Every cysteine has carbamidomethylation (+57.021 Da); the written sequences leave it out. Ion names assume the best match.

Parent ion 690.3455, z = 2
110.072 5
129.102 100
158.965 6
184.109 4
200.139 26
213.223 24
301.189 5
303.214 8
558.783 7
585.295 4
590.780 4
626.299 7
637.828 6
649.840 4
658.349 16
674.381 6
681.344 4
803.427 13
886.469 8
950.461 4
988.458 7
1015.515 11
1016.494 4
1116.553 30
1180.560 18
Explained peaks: 129.102 is y1-H2O, 200.139 is b2, 301.189 is b3, 303.214 is y2, 558.783 is y9-CH4SO^2, 590.780 is y9^2, 658.349 is precursor-CH4SO^2, 674.381 is y5, 681.344 is precursor-H2O^2, 803.427 is y6, 950.461 is y7, 1116.553 is y9-CH4SO, 1180.560 is y9
Best candidate: AKTEM(+15.99)EELERK
Chance of being right: 0.99
Molecular formula: C56H98N16O22S | Calculated monoisotopic mass: 1378.6762 Da | Bonds covered: 6 of 10 | Neutral mass: 1378.676 Da

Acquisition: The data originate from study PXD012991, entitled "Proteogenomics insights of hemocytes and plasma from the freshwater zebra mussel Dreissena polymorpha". The biological source of the sample is Dreissena polymorpha. The peptides come from proteins digested with trypsin. Source instrument: Q Exactive.